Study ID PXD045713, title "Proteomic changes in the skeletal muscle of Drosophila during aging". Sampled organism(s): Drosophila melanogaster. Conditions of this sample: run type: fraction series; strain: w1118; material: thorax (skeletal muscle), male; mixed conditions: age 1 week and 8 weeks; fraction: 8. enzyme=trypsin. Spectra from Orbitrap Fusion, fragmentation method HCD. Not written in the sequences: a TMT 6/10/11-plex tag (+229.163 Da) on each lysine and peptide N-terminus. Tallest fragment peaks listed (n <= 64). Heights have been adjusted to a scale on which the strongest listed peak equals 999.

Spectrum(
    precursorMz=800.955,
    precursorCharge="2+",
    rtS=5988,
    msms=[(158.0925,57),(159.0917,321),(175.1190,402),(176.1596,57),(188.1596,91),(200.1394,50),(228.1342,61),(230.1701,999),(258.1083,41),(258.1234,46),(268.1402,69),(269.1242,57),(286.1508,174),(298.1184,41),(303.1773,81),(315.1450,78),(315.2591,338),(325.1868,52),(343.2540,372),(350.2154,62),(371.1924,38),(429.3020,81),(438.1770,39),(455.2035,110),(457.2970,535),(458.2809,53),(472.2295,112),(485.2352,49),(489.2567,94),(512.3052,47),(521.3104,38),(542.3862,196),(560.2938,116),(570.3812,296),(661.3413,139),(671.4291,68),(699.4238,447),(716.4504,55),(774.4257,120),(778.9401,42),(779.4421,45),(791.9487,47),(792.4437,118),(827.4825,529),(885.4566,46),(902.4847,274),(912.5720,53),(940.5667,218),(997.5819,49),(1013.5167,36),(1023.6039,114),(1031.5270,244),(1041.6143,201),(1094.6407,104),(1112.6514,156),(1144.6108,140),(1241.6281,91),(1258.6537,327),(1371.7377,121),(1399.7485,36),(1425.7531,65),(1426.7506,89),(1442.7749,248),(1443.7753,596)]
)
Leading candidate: LNIEQLTAWQR (confidence 99%)
Modified residues: only the fixed ones; Bonds covered: 10 of 10; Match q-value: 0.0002; Protein: Tiggrin (Tig, Q9VMD9); Neutral mass: 1599.895 Da
Fragment annotation:
158.0925,y1-NH3
159.0917,Imm-W
175.1190,y1
200.1394,internal-NI-CO
228.1342,internal-NI
230.1701,intact tag
258.1083,internal-EQ
258.1234,internal-AW
286.1508,y2-NH3
303.1773,y2
315.1450,internal-WQ
315.2591,a1
343.2540,b1
371.1924,internal-IEQ
429.3020,a2
457.2970,b2
472.2295,y3-NH3
485.2352,internal-NIEQ
489.2567,y3
542.3862,a3
560.2938,y4
570.3812,b3
661.3413,y5
671.4291,a4
699.4238,b4
774.4257,y6
791.9487,p-H2O²⁺
792.4437,p-NH3²⁺
827.4825,b5
885.4566,y7-NH3
902.4847,y7
912.5720,a6
940.5667,b6
1013.5167,y8-H2O
1023.6039,b7-H2O
1031.5270,y8
1041.6143,b7
1094.6407,b8-H2O
1112.6514,b8
1144.6108,y9
1241.6281,y10-NH3
1258.6537,y10